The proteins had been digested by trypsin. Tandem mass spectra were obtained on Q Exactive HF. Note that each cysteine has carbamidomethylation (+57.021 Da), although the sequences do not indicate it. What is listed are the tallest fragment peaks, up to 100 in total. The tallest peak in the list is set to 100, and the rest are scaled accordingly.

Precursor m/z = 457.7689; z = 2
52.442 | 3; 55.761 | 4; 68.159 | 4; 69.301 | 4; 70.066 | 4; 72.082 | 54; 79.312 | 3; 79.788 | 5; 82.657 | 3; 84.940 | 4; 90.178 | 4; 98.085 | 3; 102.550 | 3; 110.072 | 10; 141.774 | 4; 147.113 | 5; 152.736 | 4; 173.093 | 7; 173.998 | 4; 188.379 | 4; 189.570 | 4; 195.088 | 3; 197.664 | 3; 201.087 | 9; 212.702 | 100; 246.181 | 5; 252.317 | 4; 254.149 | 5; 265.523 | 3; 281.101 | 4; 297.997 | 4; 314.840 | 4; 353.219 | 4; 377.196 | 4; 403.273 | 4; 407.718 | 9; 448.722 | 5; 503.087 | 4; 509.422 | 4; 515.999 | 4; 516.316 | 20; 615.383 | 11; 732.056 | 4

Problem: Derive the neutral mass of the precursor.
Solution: The value is 913.523 Da, the product of (m/z − 1.00728) and 2.

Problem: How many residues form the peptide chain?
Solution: Number of residues: 9.

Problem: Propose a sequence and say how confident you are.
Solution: EAVVNGVVK
Chance of being right: 99%

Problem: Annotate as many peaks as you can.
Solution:
- 72.08: imm. V
- 147.11: y1
- 173.09: a2
- 201.09: b2
- 246.18: y2
- 516.32: y5
- 615.38: y6

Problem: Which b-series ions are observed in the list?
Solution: b2.

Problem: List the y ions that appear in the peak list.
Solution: y1, y2, y5 and y6.

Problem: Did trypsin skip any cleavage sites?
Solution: No.